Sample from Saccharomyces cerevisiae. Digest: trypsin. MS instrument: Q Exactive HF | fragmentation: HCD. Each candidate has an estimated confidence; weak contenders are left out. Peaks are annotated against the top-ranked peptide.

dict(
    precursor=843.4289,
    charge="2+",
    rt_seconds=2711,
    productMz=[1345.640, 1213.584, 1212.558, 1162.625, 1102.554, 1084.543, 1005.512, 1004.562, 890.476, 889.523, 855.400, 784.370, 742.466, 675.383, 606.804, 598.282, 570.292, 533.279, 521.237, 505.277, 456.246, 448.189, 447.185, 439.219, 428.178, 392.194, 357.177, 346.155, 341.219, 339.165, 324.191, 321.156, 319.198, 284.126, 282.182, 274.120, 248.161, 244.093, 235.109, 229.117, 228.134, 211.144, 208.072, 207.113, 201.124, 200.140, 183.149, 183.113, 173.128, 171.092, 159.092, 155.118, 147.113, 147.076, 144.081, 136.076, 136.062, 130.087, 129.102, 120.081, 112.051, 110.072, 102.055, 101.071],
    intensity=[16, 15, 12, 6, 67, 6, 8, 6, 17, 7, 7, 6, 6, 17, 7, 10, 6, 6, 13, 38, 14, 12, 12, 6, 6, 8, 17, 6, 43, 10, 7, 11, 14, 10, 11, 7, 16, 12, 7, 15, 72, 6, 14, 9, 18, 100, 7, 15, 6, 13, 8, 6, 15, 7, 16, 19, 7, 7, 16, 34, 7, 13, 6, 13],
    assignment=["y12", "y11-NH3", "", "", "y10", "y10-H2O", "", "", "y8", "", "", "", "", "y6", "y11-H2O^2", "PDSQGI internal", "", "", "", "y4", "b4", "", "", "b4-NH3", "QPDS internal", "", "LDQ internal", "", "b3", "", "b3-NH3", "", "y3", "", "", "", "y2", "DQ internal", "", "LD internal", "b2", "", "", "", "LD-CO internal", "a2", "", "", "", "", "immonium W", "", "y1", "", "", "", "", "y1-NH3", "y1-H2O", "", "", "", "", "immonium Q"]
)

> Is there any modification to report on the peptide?
No modification to report.

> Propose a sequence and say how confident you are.
NLLDQPDSQGIWATK
Probability: 99%

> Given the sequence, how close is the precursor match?
The deviation from the calculated m/z of 843.4283 is +0.7 ppm.

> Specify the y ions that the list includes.
y1, y2, y3, y4, y6, y8, y10 and y12.

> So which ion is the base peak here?
m/z 200.140 is a2: the first 2 residues (NL), charge 1+, minus CO.

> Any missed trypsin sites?
Count: 0.